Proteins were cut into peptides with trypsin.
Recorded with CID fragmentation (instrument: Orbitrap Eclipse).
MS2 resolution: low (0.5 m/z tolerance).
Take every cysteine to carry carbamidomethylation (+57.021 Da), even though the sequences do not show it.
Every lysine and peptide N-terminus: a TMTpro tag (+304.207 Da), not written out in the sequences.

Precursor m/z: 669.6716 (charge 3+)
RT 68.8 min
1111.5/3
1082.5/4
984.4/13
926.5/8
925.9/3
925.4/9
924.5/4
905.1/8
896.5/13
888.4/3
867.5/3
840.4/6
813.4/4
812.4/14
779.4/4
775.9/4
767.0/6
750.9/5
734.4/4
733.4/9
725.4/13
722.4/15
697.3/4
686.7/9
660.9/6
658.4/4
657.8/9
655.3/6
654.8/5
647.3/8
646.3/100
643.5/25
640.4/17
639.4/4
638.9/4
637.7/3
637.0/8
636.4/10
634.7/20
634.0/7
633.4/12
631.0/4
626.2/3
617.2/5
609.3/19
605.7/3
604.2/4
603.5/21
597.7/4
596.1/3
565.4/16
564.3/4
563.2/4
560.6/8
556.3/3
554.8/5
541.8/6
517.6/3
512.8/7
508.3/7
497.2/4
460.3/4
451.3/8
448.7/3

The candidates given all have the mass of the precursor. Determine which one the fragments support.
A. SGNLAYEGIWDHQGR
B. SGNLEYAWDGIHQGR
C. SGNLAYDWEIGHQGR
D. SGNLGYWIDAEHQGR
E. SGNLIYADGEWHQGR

Option D: SGNLGYWIDAEHQGR.

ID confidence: near certain, 99%
Peak identities: y4 at 497.2; y9^2+ at 556.3; b3 at 563.2; y5-NH3 at 609.3; y5 at 626.2; y6 at 697.3; b5 at 733.4; b5 13C at 734.4; y7 at 812.4; y7 13C at 813.4; b6 at 896.5; y8 at 925.4; b7 at 1082.5; y9 at 1111.5